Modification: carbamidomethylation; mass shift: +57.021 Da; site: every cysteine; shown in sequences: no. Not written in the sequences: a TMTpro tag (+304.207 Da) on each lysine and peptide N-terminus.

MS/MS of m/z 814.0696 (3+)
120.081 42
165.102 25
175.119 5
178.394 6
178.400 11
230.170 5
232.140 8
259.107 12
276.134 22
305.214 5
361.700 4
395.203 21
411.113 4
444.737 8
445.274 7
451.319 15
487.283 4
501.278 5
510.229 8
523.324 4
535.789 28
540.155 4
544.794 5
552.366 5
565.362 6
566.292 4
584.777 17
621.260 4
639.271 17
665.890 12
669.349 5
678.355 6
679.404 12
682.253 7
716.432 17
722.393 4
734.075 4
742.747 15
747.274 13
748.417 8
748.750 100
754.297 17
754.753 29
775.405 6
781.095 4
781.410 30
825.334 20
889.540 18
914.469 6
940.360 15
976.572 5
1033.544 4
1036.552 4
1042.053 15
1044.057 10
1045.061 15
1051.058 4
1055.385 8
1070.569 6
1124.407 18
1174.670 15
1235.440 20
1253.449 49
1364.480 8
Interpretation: RTCPS(+79.97)LS(+79.97)PTSPLNNK
Confidence in the match: near certain, 99%
Modified residues: phosphorylation on S5 and phosphorylation on S7; Chemical formula: C85[13C]14H170N24[15N]4O36P2S; Precursor error: -0.4 ppm; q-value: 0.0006; Source protein: E3 SUMO-protein ligase PIAS1 (PIAS1, O75925); Protein positions: 479-493; Species: Homo sapiens; Neutral mass: 2439.187 Da; Order not shown by the fragments: R1-C3, P4-S7, P8-T9, P11-L12
Identified fragments: 305.21 (tag ion); 361.70 (b3++); 444.74 (b5-H3PO4++); 445.27 (y5++); 451.32 (y1); 501.28 (b6-H3PO4++); 565.36 (y2); 584.78 (b7-H3PO4++); 679.40 (y3); 722.39 (b3); 781.41 (prec-H3PO4+++); 889.54 (y5); 976.57 (y6); 1174.67 (y8)

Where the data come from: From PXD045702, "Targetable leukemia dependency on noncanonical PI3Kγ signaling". Species of origin: Homo sapiens. Sample details: extract: phosphopeptide enrichment (Fe-NTA). Digestion enzyme: trypsin. The instrument was Orbitrap Fusion Lumos, and the fragmentation method was HCD.